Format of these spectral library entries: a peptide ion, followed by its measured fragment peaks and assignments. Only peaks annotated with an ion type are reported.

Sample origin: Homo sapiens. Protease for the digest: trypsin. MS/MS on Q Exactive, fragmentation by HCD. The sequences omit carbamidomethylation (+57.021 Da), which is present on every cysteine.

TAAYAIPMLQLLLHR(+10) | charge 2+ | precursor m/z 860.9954
101.071  6 [Q immonium]
136.075  28 [Y immonium]
145.097  8 [a2+]
173.091  14 [b2+]
185.127  12 [y1+]
207.112  5 [AY-CO internal]
226.118  5 [b3-H2O+]
235.107  11 [AY internal]
242.149  6 [LQ internal]
244.128  18 [b3+]
306.144  13 [AAY internal]
322.184  5 [y2+]
377.179  5 [AAYA internal]
379.195  5 [a4+]
389.180  9 [b4-H2O+]
407.191  7 [b4+]
450.232  6 [a5+]
460.218  20 [b5-H2O+]
478.228  18 [b5+]
565.839  9 [y9++]
789.494  5 [y6+]
1130.670  100 [y9+]
1243.748  11 [y10+]
1314.797  7 [y11+]
Match confidence: 99%

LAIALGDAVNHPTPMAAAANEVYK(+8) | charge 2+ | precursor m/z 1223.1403
110.072  29 [H immonium]
136.075  27 [Y immonium]
137.116  44 [y1-H2O+]
155.127  49 [y1+]
157.133  19 [a2+]
185.128  57 [b2+]
244.092  24 [NE internal]
252.109  16 [NH internal]
256.166  27 [AIA internal]
298.212  78 [b3+]
315.131  19 [ANE internal]
318.191  100 [y2+]
341.255  21 [a4+]
343.162  20 [NEV internal]
369.250  88 [b4+]
417.256  28 [y3+]
660.343  29 [y5+]
725.418  17 [b8+]
731.379  17 [y6+]
802.414  19 [y7+]
982.473  19 [y19++]
1075.587  44 [b11+]
1172.590  36 [y11+]
1214.611  24 [precursor-NH3++]
1370.685  86 [y13+]
Match confidence: 99%

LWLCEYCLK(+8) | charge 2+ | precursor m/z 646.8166
133.043  22 [C(cam) immonium]
136.075  21 [Y immonium]
137.116  27 [y1-H2O+]
155.128  22 [y1+]
159.092  45 [W immonium]
246.127  11 [LC-CO internal]
268.211  21 [y2+]
272.175  100 [a2+]
274.122  19 [LC internal]
290.081  16 [CE internal]
300.170  78 [b2+]
403.164  17 [LCE internal]
428.241  34 [y3+]
453.143  23 [CEY internal]
591.305  30 [y4+]
720.343  21 [y5+]
880.377  52 [y6+]
993.460  71 [y7+]
Match confidence: 99%

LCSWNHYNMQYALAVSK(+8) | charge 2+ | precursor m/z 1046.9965
101.071  20 [Q immonium]
110.072  49 [H immonium]
136.075  38 [Y immonium]
137.116  41 [y1-H2O+]
155.127  36 [y1+]
185.128  15 [AL internal]
224.150  22 [y2-H2O+]
242.159  100 [y2+]
256.166  11 [ALA internal]
274.121  26 [b2+]
341.227  35 [y3+]
412.264  40 [y4+]
525.350  24 [y5+]
596.385  12 [y6+]
667.771  16 [b10++]
770.335  11 [a6+]
784.819  13 [b12++]
785.323  19 [b12++ M+1]
798.332  16 [b6+]
1037.977  16 [precursor-H2O++]
1132.578  13 [y10+]
1206.482  16 [b9+]
Match confidence: 99%